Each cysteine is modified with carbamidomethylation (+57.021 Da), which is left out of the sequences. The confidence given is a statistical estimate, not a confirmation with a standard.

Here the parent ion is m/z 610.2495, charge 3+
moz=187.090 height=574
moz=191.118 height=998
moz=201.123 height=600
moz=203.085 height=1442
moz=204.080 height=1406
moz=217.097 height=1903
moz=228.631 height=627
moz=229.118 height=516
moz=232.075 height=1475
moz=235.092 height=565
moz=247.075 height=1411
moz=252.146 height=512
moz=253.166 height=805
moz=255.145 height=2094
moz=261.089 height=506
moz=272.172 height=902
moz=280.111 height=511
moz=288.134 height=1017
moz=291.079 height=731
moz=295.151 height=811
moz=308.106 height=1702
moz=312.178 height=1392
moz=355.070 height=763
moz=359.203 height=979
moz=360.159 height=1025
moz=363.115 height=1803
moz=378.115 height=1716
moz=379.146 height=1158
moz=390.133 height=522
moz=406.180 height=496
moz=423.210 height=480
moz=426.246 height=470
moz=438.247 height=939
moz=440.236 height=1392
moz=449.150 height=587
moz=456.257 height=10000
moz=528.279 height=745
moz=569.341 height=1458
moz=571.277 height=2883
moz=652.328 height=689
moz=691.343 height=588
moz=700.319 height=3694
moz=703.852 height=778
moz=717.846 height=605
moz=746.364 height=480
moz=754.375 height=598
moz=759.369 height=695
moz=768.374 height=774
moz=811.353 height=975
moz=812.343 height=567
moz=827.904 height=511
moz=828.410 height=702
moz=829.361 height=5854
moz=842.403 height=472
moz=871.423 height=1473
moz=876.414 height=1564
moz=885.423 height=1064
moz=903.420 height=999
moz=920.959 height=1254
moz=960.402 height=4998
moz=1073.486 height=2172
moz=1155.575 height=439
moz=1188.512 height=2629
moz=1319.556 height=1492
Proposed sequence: FCAMMDLMEEMQHR
Chance of being right: 99%
Mods: only the fixed ones
Molecular formula: C74H117N21O23S5
Precursor mass error: +1.7 ppm
Intensity explained: 45%
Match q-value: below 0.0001
Protein match: Ribonucleoprotein p18, mitochondrial,putative (LMXM_15_0275, E9AQ29)
Position in protein: 96-109
Taxon: Leishmania mexicana
Neutral mass: 1827.727 Da
Identified fragments: a2+ 280.11 | y2-NH3+ 295.15 | b2+ 308.11 | y2+ 312.18 | int(MDL) 360.16 | int(CAM) 363.12 | int(MMD) 378.12 | b3+ 379.15 | int(MEE) 390.13 | y6-H2O++ 406.18 | y3-NH3+ 423.21 | y3+ 440.24 | int(AMMD) 449.15 | y4+ 571.28 | y5+ 700.32 | y6-H2O+ 811.35 | y6-NH3+ 812.34 | y6+ 829.36 | y7+ 960.40 | y8+ 1073.49 | y9+ 1188.51 | y10+ 1319.56

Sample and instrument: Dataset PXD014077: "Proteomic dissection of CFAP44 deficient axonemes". Sample species: Leishmania mexicana MHOM/GT/2001/U1103. Recorded for this sample: strain: MHOM/GT/2001/U1103 Cas9 T7; material: flagellar skeletons (axonemes) of promastigotes; genotype: parental (Cas9 T7); extract: detergent- and salt-insoluble flagellar skeleton fraction. Enzymatic digestion was performed using trypsin. Fragmentation: HCD; instrument: Q Exactive.